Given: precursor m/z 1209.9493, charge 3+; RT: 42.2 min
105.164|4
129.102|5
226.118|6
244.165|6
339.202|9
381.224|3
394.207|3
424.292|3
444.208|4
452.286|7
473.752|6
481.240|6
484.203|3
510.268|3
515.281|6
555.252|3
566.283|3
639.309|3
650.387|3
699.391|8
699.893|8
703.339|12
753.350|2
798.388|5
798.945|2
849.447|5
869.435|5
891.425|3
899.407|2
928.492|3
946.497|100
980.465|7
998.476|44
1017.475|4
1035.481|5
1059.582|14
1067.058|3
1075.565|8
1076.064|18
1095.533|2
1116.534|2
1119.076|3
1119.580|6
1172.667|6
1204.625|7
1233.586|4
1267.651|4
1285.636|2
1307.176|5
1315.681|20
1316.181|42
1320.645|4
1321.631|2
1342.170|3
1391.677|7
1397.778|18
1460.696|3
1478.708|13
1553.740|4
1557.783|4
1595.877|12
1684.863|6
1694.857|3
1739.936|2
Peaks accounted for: 244.165 -> y(2) +PK | 381.224 -> y(3) +H | 510.268 -> y(4) +E | 639.309 -> y(5) +E | 849.447 -> y(7) +PI | 946.497 -> y(8) +P | 473.752 -> y(8)^2+ | 1059.582 -> y(9) +L | 1172.667 -> y(10) +L | 1397.778 -> y(12) +PQ | 699.391 -> y(12)^2+ | 1595.877 -> y(14) +PT | 1739.936 -> y(16) +GS | 1075.565 -> y(21)^2+ | 1119.076 -> y(22)^2+ +S | 1315.681 -> y(26)^2+ | 515.281 -> b(5) | 869.435 -> b(9) | 998.476 -> b(10) +E | 1095.533 -> b(11) +P | 1320.645 -> b(13) +PQ | 1391.677 -> b(14) +A | 1478.708 -> b(15) +S | 129.102 -> y(1)-H2O | 928.492 -> y(8)-H2O | 1067.058 -> y(21)-NH3^2+ | 1307.176 -> y(26)-NH3^2+ | 339.202 -> b(3)-H2O | 980.465 -> b(10)-H2O | 1460.696 -> b(15)-H2O | 226.118 -> int. PQ | 394.207 -> int. PPQA | 452.286 -> int. PQLL | 481.240 -> int. PPQAS | 484.203 -> int. PADAE | 566.283 -> int. PPIEE | 650.387 -> int. PTPQLL | 703.339 -> int. PPIEEH | 699.893 -> y(12)^2+ isotope | 1076.064 -> y(21)^2+ isotope | 1119.580 -> y(22)^2+ isotope | 1316.181 -> y(26)^2+ isotope
Top candidate: VKEASPADAEPPQASPGQGAGSPTPQLLPPIEEHPK (very strong)
Molecular formula: C159H251N43O54; Share of listed intensity explained: 85%; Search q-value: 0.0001; Protein: Myosin-binding protein H-like (MYBPHL, A2RUH7); Position in protein: 17-52; Protein's organism: Homo sapiens; Observed mass: 3626.826 Da; Order not fixed by the main ion series: V1-S5, P6-A9, P12-Q13, P16-A20, G21-S22, P23-T24, P25-Q26, P30-I31, P35-K36

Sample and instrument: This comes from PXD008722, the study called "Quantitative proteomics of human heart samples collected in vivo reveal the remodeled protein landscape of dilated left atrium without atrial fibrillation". Sampled organism(s): Homo sapiens. Protein cleavage by trypsin. The spectra come from Q Exactive, and fragmentation was by HCD.